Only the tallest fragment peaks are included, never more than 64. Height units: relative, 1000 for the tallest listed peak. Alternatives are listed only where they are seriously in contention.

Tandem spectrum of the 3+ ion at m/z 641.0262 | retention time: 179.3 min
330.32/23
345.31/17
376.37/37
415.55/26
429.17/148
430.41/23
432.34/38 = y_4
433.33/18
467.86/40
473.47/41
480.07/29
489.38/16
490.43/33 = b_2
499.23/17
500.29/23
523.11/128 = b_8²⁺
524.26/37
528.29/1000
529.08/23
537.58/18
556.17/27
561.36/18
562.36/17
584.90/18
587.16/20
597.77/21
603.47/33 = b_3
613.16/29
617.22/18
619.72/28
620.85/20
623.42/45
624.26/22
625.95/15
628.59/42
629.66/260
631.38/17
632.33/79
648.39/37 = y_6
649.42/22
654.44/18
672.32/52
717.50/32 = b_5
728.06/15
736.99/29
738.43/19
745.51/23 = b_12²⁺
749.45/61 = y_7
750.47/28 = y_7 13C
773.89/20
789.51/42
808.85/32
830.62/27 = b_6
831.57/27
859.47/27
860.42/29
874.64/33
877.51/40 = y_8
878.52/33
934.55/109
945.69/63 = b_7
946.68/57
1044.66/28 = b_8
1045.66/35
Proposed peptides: {"[TMT6plex]-LFIGGLN[Deamidated]VQTSESGLR": "high"}
Formula: C82[13C]4H142N21[15N]O27
Calculated mass: 1920.0519 Da
Precursor mass error: +2.5 ppm
Bonds covered: 9 of 15
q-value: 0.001
Source protein: Heterogeneous nuclear ribonucleoprotein A0 (HNRNPA0, Q13151)
Position in protein: 9-24
Species: Homo sapiens
Precursor neutral mass: 1920.057 Da

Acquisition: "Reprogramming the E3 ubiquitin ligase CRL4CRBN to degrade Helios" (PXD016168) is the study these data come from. Sample origin: Homo sapiens. Sample details: run type: fraction series; strain: Jurkat; material: cells; health: T-cell acute lymphoblastic leukemia cell line; time: 4 hours; tmt channels: vehicle (DMSO) x3, ALV1 1 µM, ALV2 1 µM; fraction: 19. Cleavage enzyme: trypsin. The measurements used Orbitrap Fusion Lumos as the mass spectrometer and CID for fragmentation. Low-resolution MS/MS; allow 0.5 m/z on fragment masses.